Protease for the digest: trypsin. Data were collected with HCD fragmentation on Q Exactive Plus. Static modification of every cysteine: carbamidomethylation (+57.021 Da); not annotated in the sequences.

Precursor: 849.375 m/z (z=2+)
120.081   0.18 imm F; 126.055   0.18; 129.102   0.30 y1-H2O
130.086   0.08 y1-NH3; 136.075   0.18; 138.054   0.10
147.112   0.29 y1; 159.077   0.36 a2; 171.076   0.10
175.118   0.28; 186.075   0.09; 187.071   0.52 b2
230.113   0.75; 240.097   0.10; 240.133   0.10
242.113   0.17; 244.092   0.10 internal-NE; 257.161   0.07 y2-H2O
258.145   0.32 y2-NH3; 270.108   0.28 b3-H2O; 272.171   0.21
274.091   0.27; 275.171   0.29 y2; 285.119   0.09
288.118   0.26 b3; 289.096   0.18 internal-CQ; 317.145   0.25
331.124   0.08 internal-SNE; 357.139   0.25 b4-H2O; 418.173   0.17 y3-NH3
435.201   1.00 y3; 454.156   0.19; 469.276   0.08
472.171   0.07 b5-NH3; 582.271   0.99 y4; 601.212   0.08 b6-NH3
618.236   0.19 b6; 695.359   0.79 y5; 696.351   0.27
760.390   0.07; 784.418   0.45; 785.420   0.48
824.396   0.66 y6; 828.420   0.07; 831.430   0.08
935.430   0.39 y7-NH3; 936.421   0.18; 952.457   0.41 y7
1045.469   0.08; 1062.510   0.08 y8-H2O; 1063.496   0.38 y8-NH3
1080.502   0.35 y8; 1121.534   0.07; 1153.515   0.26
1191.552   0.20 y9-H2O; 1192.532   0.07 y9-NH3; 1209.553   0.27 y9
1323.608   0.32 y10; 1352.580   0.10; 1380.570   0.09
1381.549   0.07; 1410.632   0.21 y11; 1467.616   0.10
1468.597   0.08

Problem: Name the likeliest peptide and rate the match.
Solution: DATSNEQQELFCQK
ID confidence: 99%
Other candidates: none

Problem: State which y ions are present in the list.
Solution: y1, y2, y3, y4, y5, y6, y7, y8, y9, y10 and y11.